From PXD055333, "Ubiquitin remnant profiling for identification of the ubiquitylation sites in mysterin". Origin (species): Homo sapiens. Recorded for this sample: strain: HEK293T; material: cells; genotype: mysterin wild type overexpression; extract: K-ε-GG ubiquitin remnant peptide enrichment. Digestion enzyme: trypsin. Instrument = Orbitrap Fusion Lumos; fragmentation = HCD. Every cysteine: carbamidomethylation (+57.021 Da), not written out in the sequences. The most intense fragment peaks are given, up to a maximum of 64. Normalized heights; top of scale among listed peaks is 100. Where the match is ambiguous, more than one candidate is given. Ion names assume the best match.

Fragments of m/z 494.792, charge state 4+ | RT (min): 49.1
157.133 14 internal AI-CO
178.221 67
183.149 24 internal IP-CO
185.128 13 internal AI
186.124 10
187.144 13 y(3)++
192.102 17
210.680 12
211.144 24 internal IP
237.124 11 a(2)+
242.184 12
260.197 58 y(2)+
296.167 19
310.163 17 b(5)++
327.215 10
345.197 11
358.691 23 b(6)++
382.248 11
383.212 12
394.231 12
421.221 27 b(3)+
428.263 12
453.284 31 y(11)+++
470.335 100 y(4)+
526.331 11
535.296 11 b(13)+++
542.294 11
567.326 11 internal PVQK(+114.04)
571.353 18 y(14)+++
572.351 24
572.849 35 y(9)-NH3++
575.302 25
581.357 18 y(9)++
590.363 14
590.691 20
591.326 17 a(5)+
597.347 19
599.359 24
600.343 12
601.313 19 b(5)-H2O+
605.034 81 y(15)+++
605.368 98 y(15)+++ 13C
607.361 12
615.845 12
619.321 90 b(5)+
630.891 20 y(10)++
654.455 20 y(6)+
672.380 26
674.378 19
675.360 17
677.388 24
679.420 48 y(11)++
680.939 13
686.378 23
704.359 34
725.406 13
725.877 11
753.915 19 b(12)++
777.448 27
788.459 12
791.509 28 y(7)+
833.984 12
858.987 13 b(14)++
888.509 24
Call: YTRPTPVQK(+114.04)HAIPIIK - high, 99%
Theoretical neutral mass: 1975.1367 Da
Share of listed intensity explained: 58%
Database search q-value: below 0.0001